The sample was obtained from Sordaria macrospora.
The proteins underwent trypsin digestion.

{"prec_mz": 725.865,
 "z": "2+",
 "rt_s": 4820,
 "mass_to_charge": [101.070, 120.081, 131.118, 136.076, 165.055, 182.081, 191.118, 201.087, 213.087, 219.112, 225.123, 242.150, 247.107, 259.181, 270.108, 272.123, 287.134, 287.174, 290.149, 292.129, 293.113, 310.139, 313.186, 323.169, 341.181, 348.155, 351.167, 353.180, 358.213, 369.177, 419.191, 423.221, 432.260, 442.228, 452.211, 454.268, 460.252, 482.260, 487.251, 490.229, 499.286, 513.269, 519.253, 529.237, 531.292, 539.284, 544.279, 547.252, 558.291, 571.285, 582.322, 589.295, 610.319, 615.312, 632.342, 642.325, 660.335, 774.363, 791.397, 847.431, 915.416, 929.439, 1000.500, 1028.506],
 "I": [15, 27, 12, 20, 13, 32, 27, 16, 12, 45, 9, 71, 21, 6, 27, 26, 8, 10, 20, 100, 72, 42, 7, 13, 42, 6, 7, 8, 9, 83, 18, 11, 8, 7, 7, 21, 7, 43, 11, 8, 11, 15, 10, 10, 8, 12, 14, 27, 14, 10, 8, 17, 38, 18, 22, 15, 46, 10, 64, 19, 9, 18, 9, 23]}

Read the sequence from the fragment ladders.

The precursor is at m/z 725.865, its charge is 2+, and its neutral mass is 1449.715 Da.

y ions read from the C-terminal end; the starting point is water plus a proton (19.018):
y1 182.081: +163.063 = Y
y2 310.139: +128.058 = Q
y3 423.221: +113.082 = L/I
y(n) 791.397: +368.176 = residues not identified by this step
MH+ exceeds the last y ion by 659.33, corresponding to residues not identified by this step

The b-ion series, read from the N-terminus, with a start of 1.007 (one proton):
b2 219.112: +218.105 = a gap, perhaps A + F
b3 290.149: +71.037 = A
b4 419.191: +129.042 = E
b5 490.229: +71.038 = A
b6 547.252: +57.023 = G
b7 660.335: +113.083 = L/I
b(n) 929.439: +269.104 = residues not identified by this step
b(n) 1028.506: +99.067 = V
MH+ minus water minus the last b ion: 404.21 = residues not identified by this step

These steps get as far as <gap 218.105>AEAGL<gap 269.104>VLQY, leaving the gaps open. Each L may be isoleucine.

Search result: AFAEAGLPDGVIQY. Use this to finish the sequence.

Gap 218.105 -> AF (218.106)
Gap 269.104 -> PDG (269.101)
Its calculated mass is 1449.714 Da, and the precursor gives 1449.715.

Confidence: firm
Ion assignments:
| m/z | ion |
|---|---|
| 101.07 | Q immonium |
| 120.08 | F immonium |
| 136.08 | Y immonium |
| 182.08 | y1+ |
| 191.12 | a2+ |
| 219.11 | b2+ |
| 242.15 | internal AGL |
| 270.11 | internal PDG |
| 272.12 | internal AEA |
| 290.15 | b3+ |
| 292.13 | y2-H2O+ |
| 293.11 | y2-NH3+ |
| 310.14 | y2+ |
| 348.16 | internal FAE |
| 369.18 | internal PDGV |
| 419.19 | b4+ |
| 423.22 | y3+ |
| 482.26 | internal PDGVI |
| 490.23 | b5+ |
| 519.25 | a6+ |
| 529.24 | b6-H2O+ |
| 547.25 | b6+ |
| 610.32 | internal PDGVIQ |
| 632.34 | a7+ |
| 642.33 | b7-H2O+ |
| 660.34 | b7+ |
| 774.36 | y7-NH3+ |
| 791.40 | y7+ |
| 929.44 | b10+ |
| 1028.51 | b11+ |